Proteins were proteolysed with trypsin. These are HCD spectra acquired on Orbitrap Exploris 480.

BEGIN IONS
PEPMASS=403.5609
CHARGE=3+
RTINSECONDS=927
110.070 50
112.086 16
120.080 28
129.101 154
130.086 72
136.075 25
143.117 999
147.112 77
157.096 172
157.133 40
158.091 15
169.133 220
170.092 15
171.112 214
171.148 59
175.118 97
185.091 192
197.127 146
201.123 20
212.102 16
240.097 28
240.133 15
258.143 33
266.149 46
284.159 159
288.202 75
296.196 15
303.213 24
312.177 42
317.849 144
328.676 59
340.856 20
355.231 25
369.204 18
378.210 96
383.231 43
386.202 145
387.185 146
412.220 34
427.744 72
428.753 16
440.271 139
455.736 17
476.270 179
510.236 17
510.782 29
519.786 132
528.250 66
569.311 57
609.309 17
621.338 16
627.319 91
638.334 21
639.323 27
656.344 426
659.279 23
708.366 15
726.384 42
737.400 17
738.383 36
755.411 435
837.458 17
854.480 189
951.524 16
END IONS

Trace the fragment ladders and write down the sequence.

Precursor (3+) at m/z 403.5609: neutral mass 1207.661 Da.

y-ion ladder, read starting at the C-terminus, from H2O plus a proton (19.018):
y1 147.112: +128.094 = K
y2 303.213: +156.101 = R
y3 440.271: +137.058 = H
y4 569.311: +129.040 = E
y5 656.344: +87.033 = S
y6 755.411: +99.067 = V
y7 854.480: +99.069 = V
y8 951.524: +97.044 = P
The whole peptide (MH+) lies 257.14 above the last y ion, matching a gap that may be E + K, or R + T (this step gives no order)

b-ion series, N-terminus onward, starting at 1.007 (a proton):
b2 171.112: +170.105 = a gap that may be A + V, or G + L/I (this step gives no order)
b3 258.143: +87.031 = S

These singly charged ions give only part of the sequence: (170.105 Da)SPVVSEHRK.

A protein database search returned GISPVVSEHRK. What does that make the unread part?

GI weighs 170.106, for the gap of 170.105.
Its calculated mass is 1207.667 Da, and the precursor gives 1207.661.

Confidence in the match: almost certain
Ions assigned:
110.070,immonium H
112.086,immonium R-NH3
129.101,y_1-H2O
130.086,y_1-NH3
143.117,a_2
147.112,y_1
157.096,int SP-CO
169.133,int PV-CO
171.112,b_2
185.091,int SP
197.127,int PV
201.123,int IS
240.133,b_3-H2O
258.143,b_3
266.149,int SPV-H2O
284.159,int SPV
296.196,int PVV
303.213,y_2
317.849,y_8 3+
328.676,y_5 2+
369.204,y_6-H2O 2+
378.210,y_6 2+
427.744,y_7 2+
440.271,y_3
476.270,y_8 2+
510.236,int SEHR
510.782,y_9-H2O 2+
519.786,y_9 2+
569.311,y_4
638.334,y_5-H2O
639.323,y_5-NH3
656.344,y_5
737.400,y_6-H2O
738.383,y_6-NH3
755.411,y_6
837.458,y_7-NH3
854.480,y_7
951.524,y_8